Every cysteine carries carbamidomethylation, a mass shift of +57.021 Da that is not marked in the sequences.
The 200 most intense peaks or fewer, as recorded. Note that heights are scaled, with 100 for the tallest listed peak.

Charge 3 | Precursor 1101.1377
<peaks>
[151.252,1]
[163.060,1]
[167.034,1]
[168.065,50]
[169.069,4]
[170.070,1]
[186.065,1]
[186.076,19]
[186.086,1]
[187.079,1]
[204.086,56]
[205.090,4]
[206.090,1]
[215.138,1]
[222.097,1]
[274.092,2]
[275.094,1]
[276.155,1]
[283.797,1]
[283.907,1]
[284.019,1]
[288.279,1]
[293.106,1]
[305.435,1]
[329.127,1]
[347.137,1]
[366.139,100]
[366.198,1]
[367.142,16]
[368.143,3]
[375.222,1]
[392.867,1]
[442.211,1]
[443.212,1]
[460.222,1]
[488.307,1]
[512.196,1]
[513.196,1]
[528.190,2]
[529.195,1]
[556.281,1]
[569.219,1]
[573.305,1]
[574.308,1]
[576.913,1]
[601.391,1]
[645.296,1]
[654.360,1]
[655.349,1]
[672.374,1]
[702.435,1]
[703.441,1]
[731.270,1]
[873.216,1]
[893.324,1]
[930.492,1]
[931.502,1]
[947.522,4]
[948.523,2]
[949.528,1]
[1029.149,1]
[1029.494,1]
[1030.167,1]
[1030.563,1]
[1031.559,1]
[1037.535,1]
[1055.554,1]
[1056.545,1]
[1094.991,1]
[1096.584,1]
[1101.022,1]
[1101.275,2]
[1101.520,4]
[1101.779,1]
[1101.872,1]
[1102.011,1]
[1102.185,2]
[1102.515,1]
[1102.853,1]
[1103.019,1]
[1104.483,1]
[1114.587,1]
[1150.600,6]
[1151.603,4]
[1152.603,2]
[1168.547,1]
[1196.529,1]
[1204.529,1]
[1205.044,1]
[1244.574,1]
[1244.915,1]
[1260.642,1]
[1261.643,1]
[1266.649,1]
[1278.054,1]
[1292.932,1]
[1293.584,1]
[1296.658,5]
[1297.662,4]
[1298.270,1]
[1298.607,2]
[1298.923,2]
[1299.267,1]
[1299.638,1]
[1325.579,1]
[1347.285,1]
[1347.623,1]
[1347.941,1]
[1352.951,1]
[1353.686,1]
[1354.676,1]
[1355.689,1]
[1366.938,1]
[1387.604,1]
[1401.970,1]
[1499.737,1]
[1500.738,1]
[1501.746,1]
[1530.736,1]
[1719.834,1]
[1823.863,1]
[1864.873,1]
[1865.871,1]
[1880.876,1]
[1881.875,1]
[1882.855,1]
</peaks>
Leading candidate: unassigned

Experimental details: Digest: trypsin. Fragment ions were generated by HCD.